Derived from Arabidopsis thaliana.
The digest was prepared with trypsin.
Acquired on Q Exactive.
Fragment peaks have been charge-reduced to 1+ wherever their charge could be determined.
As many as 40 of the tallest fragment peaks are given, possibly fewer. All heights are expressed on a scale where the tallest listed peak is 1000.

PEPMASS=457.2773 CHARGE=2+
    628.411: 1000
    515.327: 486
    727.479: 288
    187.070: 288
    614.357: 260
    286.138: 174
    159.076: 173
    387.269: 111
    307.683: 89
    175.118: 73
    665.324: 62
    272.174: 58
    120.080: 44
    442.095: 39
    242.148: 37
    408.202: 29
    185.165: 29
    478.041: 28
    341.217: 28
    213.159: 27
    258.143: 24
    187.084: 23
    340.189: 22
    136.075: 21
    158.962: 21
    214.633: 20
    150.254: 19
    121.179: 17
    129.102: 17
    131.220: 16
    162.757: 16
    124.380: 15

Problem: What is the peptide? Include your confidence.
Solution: DAVLQVLR (99%)

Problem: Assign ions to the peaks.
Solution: 159.076 is a2, 175.118 is y1, 185.165 is int(VL-CO), 187.070 is b2, 213.159 is int(VL), 242.148 is int(LQ), 258.143 is a3, 286.138 is b3, 341.217 is int(VLQ), 387.269 is y3, 515.327 is y4, 628.411 is y5, 727.479 is y6

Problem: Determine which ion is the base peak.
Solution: m/z 628.411 = y5; the last 5 residues (LQVLR), charge 1+.

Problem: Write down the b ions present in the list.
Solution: b2 and b3.

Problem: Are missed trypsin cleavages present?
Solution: No missed cleavages.

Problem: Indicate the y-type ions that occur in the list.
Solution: y1, y3, y4, y5 and y6.